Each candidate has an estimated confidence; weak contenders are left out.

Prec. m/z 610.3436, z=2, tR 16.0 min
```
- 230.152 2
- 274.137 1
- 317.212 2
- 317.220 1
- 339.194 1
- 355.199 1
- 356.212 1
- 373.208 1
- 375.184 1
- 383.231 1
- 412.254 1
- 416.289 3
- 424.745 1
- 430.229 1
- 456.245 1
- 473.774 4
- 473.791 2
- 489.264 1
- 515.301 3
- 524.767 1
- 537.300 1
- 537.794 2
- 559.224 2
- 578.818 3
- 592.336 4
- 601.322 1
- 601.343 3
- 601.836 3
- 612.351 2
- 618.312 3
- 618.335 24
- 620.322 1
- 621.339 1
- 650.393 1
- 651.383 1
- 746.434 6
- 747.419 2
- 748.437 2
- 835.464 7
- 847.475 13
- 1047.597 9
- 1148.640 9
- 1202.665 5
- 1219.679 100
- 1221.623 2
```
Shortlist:
* ATTVTKPAQFR, probability 0.99
Error: +0.5 ppm | Intensity explained: 74% | Organism: Caulobacter vibrioides | Observed mass: 1218.673 Da | Order not shown by the fragments: P7-R11
Annotation:
b3: 274.137
b4-H2O: 355.199
b4: 373.208
b5-H2O: 456.245
y8 2+: 473.774
y9-H2O 2+: 515.301
precursor-H2O 2+: 601.343
precursor-NH3 2+: 601.836
y5: 618.335
y6: 746.434
y7: 847.475
y9: 1047.597
y10: 1148.640
precursor: 1219.679

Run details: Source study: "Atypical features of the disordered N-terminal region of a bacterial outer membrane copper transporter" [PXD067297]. Species sampled: Caulobacter vibrioides NA1000. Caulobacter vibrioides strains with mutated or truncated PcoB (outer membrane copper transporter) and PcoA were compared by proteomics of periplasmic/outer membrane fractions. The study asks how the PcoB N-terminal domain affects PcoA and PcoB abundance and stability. Conditions of this sample: strain: NA1000; medium: PYE. Proteolytic enzyme: trypsin. The spectra were recorded on timsTOF Pro.